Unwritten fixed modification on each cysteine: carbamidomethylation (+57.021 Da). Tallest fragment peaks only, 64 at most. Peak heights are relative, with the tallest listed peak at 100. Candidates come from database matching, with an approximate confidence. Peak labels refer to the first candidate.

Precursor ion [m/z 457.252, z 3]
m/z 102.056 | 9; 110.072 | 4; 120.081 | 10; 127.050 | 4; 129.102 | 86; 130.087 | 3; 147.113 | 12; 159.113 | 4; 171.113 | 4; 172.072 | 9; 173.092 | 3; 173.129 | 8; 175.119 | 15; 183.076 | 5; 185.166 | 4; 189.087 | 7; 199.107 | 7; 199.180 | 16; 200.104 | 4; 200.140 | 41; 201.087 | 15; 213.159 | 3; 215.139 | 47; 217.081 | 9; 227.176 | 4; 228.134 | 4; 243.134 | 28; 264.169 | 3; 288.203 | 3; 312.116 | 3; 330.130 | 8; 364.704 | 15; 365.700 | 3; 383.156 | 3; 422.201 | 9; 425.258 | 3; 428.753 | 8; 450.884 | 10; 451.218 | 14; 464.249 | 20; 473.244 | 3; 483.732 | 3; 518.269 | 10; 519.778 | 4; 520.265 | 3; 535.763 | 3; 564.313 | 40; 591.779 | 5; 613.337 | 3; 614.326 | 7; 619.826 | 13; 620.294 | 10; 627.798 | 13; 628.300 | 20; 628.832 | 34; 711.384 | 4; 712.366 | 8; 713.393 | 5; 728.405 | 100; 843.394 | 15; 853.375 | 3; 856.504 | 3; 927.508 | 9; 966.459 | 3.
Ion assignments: 175.119 y1, 518.269 y4, 728.405 y6, 364.704 y6^2, 856.504 y7, 428.753 y7^2, 564.313 y10^2, 628.832 y11^2, 243.134 b2, 613.337 y5-H2O, 614.326 y5-NH3, 711.384 y6-NH3, 619.826 y11-H2O^2, 215.139 a2, 173.092 internal EA-CO, 183.076 internal EA-H2O, 200.140 internal AK, 201.087 internal EA, 330.130 internal EAE, 102.056 immonium E
Matches: {"IEAEAKPITNQR": "98%"}
Modifications: none
Chemical formula: C58H100N18O20
Calculated monoisotopic mass: 1368.7361 Da
Explained intensity: 52%
Protein: Bleomycin hydrolase (PSYICH_LOCUS9097, A0A9P0CQS6)
Position in protein: 62-73
Organism: Psylliodes chrysocephalus
Measured neutral mass: 1368.734 Da
Order taken from the database: A3-A5, P7-I8, T9-Q11

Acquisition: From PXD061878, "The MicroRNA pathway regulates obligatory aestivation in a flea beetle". Sample organism: Psylliodes chrysocephalus. Recorded for this sample: material: whole body, adult females (pool of 4). The protein sample was treated with trypsin for digestion. Note that the data were acquired on Q Exactive with HCD fragmentation.